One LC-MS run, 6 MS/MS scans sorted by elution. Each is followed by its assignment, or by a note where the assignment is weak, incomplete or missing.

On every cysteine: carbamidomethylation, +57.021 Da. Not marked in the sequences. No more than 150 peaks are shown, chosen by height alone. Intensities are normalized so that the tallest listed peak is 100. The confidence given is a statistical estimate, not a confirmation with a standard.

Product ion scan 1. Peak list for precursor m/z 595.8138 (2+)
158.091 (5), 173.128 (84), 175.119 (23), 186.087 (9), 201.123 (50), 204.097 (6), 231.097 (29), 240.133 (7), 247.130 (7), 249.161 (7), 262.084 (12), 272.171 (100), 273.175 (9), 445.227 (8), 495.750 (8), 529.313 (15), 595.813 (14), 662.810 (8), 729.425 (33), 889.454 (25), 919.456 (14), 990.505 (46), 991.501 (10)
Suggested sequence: SITCSIKEPR - 0.99
Cleavages seen: 6 of 9
Fragment assignments: 158.091 is y1-NH3, 173.128 is a2, 175.119 is y1, 201.123 is b2, 262.084 is internal TC, 272.171 is y2, 273.175 is y2 iso1, 445.227 is y7^2, 495.750 is y8^2, 529.313 is y4, 595.813 is parent^2, 729.425 is y6, 889.454 is y7, 919.456 is b8, 990.505 is y8, 991.501 is y8 iso1

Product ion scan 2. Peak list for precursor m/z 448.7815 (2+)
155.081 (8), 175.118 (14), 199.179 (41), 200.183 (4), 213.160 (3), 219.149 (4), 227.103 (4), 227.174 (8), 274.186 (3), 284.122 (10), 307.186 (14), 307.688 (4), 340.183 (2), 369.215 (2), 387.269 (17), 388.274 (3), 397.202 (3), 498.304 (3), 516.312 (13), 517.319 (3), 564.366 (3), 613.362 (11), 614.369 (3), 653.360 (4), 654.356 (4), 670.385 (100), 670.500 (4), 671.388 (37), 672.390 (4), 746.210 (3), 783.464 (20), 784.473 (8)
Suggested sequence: LLGPELVR - 0.65 / IIGPIEVR - 0.30
Fragment assignments for the leading candidate: 155.081 is internal GP, 175.118 is y1, 199.179 is a2, 200.183 is a2 iso1, 213.160 is internal LV, 227.103 is internal PE, 227.174 is b2, 274.186 is y2, 284.122 is internal GPE, 307.186 is y5^2, 307.688 is y5^2 iso1, 340.183 is internal PEL, 387.269 is y3, 388.274 is y3 iso1, 498.304 is y4-H2O, 516.312 is y4, 517.319 is y4 iso1, 613.362 is y5, 614.369 is y5 iso1, 653.360 is y6-NH3, 670.385 is y6, 671.388 is y6 iso1, 672.390 is y6 iso2, 783.464 is y7, 784.473 is y7 iso1

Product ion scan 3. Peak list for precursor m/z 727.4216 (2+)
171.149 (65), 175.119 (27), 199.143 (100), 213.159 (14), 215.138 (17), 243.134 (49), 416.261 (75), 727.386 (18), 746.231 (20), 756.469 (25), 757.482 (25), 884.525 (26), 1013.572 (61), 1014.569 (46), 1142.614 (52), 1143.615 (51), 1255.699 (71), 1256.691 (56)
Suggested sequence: unassigned

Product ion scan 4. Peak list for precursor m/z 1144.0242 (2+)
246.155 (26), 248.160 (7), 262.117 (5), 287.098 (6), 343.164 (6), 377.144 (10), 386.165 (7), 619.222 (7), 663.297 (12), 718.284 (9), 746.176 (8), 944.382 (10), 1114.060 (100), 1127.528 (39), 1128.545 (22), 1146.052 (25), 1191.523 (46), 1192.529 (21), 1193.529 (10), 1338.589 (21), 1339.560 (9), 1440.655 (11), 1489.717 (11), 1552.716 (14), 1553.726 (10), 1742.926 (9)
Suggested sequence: AMFNDGVLTFPAM(+15.99)NVNDADTK - 0.35
Fragment assignments: 248.160 is y2, 287.098 is internal NDG, 377.144 is internal FND, 386.165 is internal NDGV, 619.222 is b6-NH3, 663.297 is y6, 718.284 is b7-NH3, 1127.528 is y11-CH4SO, 1191.523 is y11, 1192.529 is y11 iso1, 1193.529 is y11 iso2, 1338.589 is y12, 1552.716 is y14, 1553.726 is y14 iso1

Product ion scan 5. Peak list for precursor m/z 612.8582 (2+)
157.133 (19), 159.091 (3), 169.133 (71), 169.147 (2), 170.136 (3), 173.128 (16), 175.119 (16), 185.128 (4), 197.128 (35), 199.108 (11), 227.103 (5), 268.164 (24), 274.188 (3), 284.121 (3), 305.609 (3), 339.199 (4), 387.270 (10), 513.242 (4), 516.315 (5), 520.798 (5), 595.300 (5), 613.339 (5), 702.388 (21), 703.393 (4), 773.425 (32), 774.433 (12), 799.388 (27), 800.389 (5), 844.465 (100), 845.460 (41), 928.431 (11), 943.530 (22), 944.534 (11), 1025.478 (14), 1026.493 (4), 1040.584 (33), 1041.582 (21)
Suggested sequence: none found

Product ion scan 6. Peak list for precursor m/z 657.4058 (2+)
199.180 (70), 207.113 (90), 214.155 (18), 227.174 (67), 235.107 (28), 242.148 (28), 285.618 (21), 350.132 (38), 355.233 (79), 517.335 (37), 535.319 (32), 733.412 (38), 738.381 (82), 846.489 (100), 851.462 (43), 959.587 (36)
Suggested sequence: no peptide assigned

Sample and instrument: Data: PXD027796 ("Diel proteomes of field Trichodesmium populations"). Hand-picked colonies rinsed in filtered seawater, collected on 0.2 µm filters and flash frozen; SDS protein extraction, tube-gel trypsin digestion; 4 h C18 nanoLC gradient on a Q Exactive HF, MS1 m/z 380-1280, data-dependent acquisition. Sample details: organism: Trichodesmium; material: colonies of mixed morphology; setting: open ocean surface, subtropical Atlantic; extract: SDS protein extract, tryptic digest. Protein cleavage by trypsin. MS used: Q Exactive HF.